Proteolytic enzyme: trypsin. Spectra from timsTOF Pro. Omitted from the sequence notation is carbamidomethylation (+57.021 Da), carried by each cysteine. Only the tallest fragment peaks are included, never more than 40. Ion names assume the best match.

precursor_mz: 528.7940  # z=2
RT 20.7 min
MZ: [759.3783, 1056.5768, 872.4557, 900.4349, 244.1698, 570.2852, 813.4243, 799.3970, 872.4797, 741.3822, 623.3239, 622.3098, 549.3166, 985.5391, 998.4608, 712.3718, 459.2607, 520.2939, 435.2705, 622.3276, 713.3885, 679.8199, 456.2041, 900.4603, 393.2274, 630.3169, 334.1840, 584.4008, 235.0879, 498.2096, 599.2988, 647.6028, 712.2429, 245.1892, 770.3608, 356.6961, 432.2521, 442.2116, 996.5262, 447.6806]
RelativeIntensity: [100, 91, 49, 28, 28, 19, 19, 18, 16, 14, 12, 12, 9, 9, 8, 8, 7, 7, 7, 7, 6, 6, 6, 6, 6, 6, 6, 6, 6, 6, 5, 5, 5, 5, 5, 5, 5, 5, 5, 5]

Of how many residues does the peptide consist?
Its length is 9 residues.

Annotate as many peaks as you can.
244.1698 y(2) +PK, 622.3276 y(5) +NYT, 759.3783 y(6) +H, 872.4557 y(7) +I, 985.5391 y(8) +I, 435.2705 b(4), 549.3166 b(5) +N, 712.3718 b(6) +Y, 356.6961 b(6)^2, 813.4243 b(7) +T, 741.3822 y(6)-H2O, 1056.5768 p

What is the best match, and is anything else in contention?
1) AIIHNYTPK, secure